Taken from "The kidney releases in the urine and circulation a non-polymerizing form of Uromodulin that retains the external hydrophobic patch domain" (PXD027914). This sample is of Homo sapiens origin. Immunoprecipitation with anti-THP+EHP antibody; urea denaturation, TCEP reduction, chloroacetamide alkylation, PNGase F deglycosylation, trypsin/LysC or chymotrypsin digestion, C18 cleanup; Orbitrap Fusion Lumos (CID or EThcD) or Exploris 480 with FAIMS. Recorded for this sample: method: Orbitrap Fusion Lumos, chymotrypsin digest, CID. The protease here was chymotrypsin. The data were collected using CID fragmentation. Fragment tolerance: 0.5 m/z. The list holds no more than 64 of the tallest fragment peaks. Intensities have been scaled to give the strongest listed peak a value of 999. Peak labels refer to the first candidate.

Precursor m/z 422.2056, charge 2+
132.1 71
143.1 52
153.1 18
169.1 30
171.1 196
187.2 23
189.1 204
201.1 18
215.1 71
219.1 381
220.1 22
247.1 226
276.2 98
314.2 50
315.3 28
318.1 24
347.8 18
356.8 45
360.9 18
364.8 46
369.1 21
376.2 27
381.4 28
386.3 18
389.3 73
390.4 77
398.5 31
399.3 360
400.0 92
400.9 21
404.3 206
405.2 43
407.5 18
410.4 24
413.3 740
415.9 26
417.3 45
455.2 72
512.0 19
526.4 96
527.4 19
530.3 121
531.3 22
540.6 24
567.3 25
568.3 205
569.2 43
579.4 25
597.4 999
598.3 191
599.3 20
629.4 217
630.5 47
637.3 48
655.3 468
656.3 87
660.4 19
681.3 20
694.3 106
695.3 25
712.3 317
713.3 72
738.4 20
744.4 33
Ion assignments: 132.1: y1, 171.1: y2-H2O, 189.1: y2, 219.1: a2, 247.1: b2, 276.2: y3, 318.1: b3, 389.3: y4, 413.3: precursor-H2O²⁺, 455.2: b4, 526.4: y5, 527.4: y5 isotope, 568.3: b5, 569.2: b5 isotope, 579.4: y6-H2O, 597.4: y6, 598.3: y6 isotope, 637.3: b6-H2O, 655.3: b6, 656.3: b6 isotope, 694.3: b7-H2O, 695.3: b7-H2O isotope, 712.3: b7, 713.3: b7 isotope
Likeliest peptide: DMAHISGL
Confidence in the match: 0.99
PTMs: none
Chemical formula: C35H58N10O12S
Calculated mass: 842.3956 Da
Mass error: +1.2 ppm
Intensity explained: 70%
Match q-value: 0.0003
Cleavage: one end was not made by the enzyme
Order not fixed by the main ion series: D1-M2